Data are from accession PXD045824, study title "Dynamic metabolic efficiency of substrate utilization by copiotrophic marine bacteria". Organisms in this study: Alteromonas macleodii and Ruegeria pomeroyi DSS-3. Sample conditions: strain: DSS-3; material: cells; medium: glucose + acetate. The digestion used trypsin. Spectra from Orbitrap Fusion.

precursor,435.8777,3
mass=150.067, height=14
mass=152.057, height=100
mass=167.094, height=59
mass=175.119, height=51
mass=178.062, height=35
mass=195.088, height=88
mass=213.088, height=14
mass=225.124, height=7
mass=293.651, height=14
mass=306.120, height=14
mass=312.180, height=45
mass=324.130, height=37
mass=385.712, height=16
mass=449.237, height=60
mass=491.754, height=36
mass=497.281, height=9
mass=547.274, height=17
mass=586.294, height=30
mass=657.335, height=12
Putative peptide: GHEPDLAHHHR, probability 0.99
Molecular formula: C55H80N22O16 | Calculated monoisotopic mass: 1304.6123 Da | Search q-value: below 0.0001 | Precursor neutral mass: 1304.611 Da | Order not fixed by the main ion series: G1-H2, P4-D5
Labelled peaks: 175.12 is y(1); 312.18 is y(2); 449.24 is y(3); 225.12 is y(3)^2; 586.29 is y(4); 293.65 is y(4)^2; 657.34 is y(5); 385.71 is y(6)^2; 491.75 is y(8)^2; 195.09 is b(2); 324.13 is b(3); 547.27 is y(9)-H2O^2; 306.12 is b(3)-H2O; 167.09 is a(2); 213.09 is int(PD)